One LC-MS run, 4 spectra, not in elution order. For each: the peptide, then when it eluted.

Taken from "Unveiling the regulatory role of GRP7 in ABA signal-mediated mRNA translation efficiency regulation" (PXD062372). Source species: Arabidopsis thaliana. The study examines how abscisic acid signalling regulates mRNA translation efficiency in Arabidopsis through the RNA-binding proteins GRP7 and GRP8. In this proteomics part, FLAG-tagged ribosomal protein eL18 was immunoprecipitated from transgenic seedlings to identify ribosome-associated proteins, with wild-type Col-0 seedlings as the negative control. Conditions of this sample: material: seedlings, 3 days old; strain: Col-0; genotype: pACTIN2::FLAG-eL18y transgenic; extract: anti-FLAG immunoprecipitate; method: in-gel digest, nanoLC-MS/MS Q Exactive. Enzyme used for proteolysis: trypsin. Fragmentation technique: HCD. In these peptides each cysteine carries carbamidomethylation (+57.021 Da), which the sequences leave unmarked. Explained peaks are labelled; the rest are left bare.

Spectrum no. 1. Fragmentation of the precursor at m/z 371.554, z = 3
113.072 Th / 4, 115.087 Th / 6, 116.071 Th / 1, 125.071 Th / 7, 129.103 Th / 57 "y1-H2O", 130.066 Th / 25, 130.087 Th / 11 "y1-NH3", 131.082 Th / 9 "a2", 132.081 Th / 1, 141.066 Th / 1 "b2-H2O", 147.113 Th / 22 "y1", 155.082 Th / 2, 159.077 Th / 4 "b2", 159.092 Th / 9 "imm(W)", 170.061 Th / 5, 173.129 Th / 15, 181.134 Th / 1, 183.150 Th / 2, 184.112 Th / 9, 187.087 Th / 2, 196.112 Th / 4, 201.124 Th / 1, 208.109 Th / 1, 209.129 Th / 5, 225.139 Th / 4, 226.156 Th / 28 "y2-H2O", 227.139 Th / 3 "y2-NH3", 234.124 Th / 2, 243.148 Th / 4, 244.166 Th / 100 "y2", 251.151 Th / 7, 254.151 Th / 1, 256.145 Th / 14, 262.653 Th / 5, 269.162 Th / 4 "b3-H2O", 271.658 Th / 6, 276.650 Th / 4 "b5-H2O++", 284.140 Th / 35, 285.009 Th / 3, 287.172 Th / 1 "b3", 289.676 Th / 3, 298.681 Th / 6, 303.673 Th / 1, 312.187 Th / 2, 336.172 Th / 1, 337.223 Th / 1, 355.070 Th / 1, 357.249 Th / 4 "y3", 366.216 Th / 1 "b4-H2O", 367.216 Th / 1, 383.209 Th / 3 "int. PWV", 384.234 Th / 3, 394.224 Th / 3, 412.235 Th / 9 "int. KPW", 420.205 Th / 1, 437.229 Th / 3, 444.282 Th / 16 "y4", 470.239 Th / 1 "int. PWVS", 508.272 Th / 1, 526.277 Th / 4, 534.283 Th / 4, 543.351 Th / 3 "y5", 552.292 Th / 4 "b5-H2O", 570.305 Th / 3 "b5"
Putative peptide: GTKPWVSLPK
How sure: 99%
Retention time: 28.1 min

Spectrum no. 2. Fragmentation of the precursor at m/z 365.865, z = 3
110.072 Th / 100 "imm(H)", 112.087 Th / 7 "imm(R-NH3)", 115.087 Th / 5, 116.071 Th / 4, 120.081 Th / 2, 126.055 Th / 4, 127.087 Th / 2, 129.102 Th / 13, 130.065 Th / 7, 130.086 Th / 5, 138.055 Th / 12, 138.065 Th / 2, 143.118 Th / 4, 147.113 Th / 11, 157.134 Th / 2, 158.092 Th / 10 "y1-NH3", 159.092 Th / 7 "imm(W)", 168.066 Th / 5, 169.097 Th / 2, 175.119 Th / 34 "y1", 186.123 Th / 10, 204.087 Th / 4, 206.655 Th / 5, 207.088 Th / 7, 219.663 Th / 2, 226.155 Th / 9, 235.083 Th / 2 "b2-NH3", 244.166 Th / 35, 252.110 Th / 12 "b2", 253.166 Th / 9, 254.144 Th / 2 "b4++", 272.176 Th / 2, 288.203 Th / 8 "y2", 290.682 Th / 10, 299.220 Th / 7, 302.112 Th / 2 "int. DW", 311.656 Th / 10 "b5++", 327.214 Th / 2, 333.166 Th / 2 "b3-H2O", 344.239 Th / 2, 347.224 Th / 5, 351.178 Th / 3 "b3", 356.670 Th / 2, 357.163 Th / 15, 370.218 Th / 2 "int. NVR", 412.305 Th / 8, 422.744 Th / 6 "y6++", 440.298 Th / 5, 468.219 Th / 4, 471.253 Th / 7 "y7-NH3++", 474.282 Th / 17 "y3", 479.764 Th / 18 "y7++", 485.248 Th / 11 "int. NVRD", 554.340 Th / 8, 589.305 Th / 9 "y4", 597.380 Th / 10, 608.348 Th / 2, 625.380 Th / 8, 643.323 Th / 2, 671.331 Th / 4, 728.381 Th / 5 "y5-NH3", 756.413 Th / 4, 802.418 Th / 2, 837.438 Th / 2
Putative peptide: HNVRDWLR
How sure: 99%
Further peaks fit a co-eluting peptide: IRGINAIDPK, charge 3, m/z 366.22; its peaks: y1 147.113, y2 244.166, b3 327.214, b4 440.298, b5 554.340, b6 625.380
Retention time: 20.3 min

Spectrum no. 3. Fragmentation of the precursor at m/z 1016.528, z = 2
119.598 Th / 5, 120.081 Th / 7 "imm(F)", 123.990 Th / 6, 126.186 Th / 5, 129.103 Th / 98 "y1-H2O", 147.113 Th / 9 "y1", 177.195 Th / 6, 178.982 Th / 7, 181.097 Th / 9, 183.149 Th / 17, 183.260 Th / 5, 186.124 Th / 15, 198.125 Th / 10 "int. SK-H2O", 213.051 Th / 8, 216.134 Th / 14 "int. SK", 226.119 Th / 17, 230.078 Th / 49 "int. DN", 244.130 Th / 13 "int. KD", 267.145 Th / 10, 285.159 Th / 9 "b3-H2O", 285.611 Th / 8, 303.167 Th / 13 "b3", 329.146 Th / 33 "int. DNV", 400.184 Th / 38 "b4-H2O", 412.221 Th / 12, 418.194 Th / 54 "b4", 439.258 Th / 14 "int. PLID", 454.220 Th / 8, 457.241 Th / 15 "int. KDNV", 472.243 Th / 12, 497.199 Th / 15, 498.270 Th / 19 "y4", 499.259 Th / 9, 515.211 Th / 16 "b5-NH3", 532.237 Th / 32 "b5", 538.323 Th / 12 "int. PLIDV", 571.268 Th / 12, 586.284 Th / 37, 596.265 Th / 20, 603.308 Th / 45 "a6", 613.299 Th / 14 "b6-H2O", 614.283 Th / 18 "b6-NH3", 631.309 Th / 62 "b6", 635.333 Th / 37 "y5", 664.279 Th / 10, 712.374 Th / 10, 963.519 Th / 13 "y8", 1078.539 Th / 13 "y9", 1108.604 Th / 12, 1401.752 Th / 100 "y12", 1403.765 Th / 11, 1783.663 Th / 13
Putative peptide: SSKDNVPLIDVTQHGFFK
How sure: 99%
Retention time: 50.9 min

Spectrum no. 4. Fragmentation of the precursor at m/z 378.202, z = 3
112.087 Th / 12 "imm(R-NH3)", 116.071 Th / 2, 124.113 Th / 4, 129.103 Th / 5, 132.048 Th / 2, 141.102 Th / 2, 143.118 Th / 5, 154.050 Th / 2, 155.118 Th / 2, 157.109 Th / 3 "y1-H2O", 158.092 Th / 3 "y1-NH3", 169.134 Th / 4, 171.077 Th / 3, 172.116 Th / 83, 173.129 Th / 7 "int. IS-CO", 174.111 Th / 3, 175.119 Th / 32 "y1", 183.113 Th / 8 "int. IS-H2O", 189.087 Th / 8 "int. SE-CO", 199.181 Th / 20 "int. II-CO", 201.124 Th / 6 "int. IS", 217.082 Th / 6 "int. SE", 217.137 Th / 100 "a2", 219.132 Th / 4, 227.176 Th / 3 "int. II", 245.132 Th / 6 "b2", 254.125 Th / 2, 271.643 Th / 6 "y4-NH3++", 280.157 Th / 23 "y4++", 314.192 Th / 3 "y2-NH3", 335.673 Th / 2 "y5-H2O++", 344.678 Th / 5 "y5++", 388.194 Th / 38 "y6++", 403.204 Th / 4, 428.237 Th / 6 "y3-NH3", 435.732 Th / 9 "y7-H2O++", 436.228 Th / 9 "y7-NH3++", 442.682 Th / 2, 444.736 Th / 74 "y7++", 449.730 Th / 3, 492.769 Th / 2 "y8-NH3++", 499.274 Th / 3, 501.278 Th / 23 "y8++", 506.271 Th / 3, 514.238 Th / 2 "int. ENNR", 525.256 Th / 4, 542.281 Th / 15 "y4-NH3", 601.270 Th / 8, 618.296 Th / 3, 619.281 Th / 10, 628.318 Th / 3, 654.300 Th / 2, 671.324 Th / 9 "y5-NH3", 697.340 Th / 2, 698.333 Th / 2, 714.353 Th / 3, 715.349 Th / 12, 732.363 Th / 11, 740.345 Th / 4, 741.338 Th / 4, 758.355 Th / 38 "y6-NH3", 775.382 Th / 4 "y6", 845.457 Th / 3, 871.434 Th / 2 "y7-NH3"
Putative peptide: MIISENNRR
How sure: 99%
Retention time: 11.9 min